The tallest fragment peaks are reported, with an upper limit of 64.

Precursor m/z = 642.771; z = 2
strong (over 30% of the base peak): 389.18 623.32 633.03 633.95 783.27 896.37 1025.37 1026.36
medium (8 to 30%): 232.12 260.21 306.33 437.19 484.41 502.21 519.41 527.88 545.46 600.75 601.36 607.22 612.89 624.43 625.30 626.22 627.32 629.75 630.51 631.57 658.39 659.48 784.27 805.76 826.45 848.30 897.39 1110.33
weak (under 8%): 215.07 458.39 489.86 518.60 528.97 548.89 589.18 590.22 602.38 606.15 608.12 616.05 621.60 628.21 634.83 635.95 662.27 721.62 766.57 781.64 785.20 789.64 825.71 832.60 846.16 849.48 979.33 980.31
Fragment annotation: 306.33 [y2 +MR], 437.19 [y3 +M], 623.32 [y4 +W], 783.27 [y5 +C(+57.02)], 896.37 [y6 +L], 1025.37 [y7 +E], 260.21 [b2 +C(+57.02)V], 389.18 [b3 +E], 502.21 [b4 +L], 662.27 [b5 +C(+57.02)], 848.30 [b6 +W], 979.33 [b7 +M], 1110.33 [b8 +M], 606.15 [y4-17], 232.12 [a2], 633.95 [prec-18(2+)], 784.27 [y5 isotope], 849.48 [b6 isotope], 897.39 [y6 isotope], 980.31 [b7 isotope], 1026.36 [y7 isotope]
Best hit: C(+57.02)VELC(+57.02)WMMR
Match confidence: 99%
Modifications: carbamidomethylation on C1 and carbamidomethylation on C5
Formula: C53H85N15O14S4
Theoretical neutral mass: 1283.5283 Da
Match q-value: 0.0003

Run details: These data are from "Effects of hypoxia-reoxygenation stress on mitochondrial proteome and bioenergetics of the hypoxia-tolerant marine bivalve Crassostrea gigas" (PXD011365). Species: Magallana gigas. Experimental condition: material: gill mitochondria; extract: phosphoprotein-enriched mitochondrial proteins. Digestion of the proteins employed trypsin. These are CID spectra. Fragment masses are of low resolution, good to about 0.5 m/z.